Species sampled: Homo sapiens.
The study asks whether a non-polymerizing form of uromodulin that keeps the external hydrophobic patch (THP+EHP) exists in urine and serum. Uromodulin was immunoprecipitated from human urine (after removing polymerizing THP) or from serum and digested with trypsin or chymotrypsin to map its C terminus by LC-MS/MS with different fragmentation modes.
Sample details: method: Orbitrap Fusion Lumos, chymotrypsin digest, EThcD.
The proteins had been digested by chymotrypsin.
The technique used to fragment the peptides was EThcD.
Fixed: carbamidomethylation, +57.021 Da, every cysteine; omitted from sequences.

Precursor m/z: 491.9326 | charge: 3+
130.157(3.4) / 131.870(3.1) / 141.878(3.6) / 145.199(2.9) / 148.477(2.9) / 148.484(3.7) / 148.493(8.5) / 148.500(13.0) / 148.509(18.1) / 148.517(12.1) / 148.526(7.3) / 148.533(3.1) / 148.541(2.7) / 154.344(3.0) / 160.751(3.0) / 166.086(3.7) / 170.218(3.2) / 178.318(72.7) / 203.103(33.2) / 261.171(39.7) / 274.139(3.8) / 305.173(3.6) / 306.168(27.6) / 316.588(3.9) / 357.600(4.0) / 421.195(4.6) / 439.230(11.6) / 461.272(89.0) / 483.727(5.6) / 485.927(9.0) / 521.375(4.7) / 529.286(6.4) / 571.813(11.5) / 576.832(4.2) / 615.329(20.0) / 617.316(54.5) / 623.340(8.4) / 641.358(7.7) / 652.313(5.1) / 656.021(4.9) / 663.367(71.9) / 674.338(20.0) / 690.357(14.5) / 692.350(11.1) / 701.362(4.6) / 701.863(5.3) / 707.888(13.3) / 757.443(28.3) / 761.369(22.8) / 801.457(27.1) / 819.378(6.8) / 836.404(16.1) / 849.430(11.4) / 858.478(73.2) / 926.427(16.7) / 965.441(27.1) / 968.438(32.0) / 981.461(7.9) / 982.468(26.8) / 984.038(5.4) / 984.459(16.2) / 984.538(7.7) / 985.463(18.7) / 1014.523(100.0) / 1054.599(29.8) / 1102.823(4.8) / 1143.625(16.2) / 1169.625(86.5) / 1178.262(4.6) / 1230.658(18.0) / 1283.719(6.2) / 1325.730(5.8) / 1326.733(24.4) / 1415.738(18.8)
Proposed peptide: EVSKRPSGVPDRF
Confidence: 99%
Molecular formula: C64H104N20O20
Calculated monoisotopic mass: 1472.7736 Da
Intensity explained: 55%
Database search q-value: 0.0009
Protein: Immunoglobulin lambda variable 2-8 (IGLV2-8, P01709)
Protein's organism: Homo sapiens
Precursor neutral mass: 1472.776 Da
Peak identities:
1014.523	z(9)
461.272	c(4)
1169.625	c(11)
858.478	c(8)
663.367	c(12) 2+
617.316	z(5)
1054.599	c(10)
306.168	z(2)
801.457	c(7)
1326.733	y(12)-H2O
761.369	z(7)
615.329	z(11) 2+
674.338	z(6)
1230.658	z(11)+H
1143.625	z(10)+H
690.357	y(6)
571.813	z(10) 2+
485.927	precursor-H2O 3+
623.340	y(11) 2+
1325.730	c(12)
421.195	z(3)
166.086	y(1)